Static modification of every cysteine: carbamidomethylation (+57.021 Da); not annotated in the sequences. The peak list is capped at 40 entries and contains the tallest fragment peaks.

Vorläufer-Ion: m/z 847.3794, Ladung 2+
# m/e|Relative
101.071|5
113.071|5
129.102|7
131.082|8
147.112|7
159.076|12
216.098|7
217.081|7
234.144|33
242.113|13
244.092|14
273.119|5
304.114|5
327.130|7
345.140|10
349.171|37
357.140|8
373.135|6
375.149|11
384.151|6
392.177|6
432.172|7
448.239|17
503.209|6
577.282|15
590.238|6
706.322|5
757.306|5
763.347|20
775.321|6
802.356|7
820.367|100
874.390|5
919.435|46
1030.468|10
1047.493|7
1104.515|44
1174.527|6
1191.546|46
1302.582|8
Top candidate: ASTDQSGQVGGEEVDSK (prob. 0.99)
Calculated monoisotopic mass: 1692.7439 Da | Bonds covered: 14 of 16 | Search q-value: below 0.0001 | Observed mass: 1692.744 Da | Order taken from the database: A1-S2, T3-D4
Annotated peaks:
820.367 y8
919.435 y9
1191.546 y12
1104.515 y11
349.171 y3
234.144 y2
763.347 y7
448.239 y4
577.282 y5
244.092 int(DQ)
242.113 b3-H2O
159.076 b2
375.149 b4
345.140 int(TDQ)
1030.468 y10-NH3
1302.582 y13-NH3
357.140 b4-H2O
131.082 a2
147.112 y1
216.098 int(QS)
327.130 int(TDQ-H2O)
217.081 int(TD)
129.102 y1-H2O
802.356 y8-H2O
1047.493 y10
432.172 int(STDQ)
503.209 b5
775.321 b8
1174.527 y12-NH3
590.238 b6
373.135 int(GGEE)
304.114 int(STD)
101.071 immonium Q
874.390 b9
706.322 y6
757.306 b8-H2O
273.119 int(QSG)

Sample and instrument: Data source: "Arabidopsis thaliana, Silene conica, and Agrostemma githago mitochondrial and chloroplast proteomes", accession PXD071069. Sample details: organism: Arabidopsis thaliana; strain: Col-0; material: purified chloroplasts from rosette leaves; time: about 9 weeks after sowing; medium: potting mix, short day (10 h light); extract: PreOmics iST lysis, S-trap tryptic digest. Digestion protease: trypsin. Fragmentation by HCD; spectra measured on Q Exactive HF.